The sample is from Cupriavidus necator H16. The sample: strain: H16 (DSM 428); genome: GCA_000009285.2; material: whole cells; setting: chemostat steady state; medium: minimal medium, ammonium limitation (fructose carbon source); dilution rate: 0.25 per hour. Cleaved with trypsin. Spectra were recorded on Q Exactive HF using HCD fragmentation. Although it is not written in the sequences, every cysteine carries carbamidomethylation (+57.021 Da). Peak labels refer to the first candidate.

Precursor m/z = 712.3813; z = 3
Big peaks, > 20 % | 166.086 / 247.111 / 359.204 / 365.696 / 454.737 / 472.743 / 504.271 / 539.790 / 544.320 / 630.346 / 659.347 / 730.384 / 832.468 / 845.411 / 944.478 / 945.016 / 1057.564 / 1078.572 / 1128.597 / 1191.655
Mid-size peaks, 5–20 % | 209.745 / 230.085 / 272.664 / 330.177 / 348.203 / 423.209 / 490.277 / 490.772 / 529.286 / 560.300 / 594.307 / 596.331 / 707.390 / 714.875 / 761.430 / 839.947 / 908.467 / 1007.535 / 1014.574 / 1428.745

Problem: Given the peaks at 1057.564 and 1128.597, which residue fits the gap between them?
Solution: It works out to 71.033, which fits alanine (A) (residue mass 71.037).

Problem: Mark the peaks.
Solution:
359.204 y3 +PSR
544.320 y5 +GK
272.664 y5²⁺
659.347 y6 +N[Deamidated]
330.177 y6²⁺
730.384 y7 +A
365.696 y7²⁺
845.411 y8 +D
423.209 y8²⁺
944.478 y9 +V
472.743 y9²⁺
1057.564 y10 +L
529.286 y10²⁺
1128.597 y11 +A
1428.745 y14 +SNV
714.875 y14²⁺
839.947 y16²⁺ +HI
945.016 y18²⁺ +PL
630.346 y18³⁺
247.111 b2 +VM[Oxidation]
594.307 b5 +PLH
707.390 b6 +I
908.467 b8 +SN
454.737 b8²⁺
1007.535 b9 +V
504.271 b9²⁺
1078.572 b10 +A
539.790 b10²⁺
1191.655 b11 +L
596.331 b11²⁺
1014.574 b10-CH4SO
348.203 PLH internal

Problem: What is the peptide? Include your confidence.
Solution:
1. VM[Oxidation]PLHISNVALVDAN[Deamidated]GKPSR, 99%